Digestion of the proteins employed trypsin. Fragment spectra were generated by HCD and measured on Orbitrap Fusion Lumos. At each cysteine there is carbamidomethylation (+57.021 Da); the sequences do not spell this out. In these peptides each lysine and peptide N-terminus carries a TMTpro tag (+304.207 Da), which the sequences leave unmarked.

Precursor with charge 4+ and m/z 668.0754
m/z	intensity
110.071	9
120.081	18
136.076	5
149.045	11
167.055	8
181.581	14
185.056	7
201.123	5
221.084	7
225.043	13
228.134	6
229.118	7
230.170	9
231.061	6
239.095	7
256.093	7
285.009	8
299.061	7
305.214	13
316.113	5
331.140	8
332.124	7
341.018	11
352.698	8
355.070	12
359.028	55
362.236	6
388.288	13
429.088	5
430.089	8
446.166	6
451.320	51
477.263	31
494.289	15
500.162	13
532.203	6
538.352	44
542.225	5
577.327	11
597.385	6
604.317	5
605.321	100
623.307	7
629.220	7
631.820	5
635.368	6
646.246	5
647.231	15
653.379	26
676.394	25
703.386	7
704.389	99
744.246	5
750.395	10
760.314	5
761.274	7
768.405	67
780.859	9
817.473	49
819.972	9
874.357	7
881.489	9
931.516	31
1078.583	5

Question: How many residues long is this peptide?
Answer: It contains 18 residues.

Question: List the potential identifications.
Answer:
- GDQVLNFS[Phospho]DAEDLIDDSK	0.99

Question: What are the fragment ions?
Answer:
451.320,y(1)
538.352,y(2)
653.379,y(3)
768.405,y(4)
881.489,y(5)
362.236,b(1)
477.263,b(2)
605.321,b(3)
704.389,b(4)
817.473,b(5)
931.516,b(6)
1078.583,b(7)
635.368,y(3)-H2O
750.395,y(4)-H2O
577.327,a(3)
676.394,a(4)
201.123,internal DL-CO
228.134,internal QV
229.118,internal DL
231.061,internal DD
316.113,internal DAE
120.081,immonium F
305.214,cleaved tag

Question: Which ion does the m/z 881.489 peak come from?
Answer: The peak at m/z 881.489 is the ion y(5), which here means the last 5 residues (IDDSK), charge 1+.

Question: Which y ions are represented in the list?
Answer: y1, y2, y3, y4 and y5.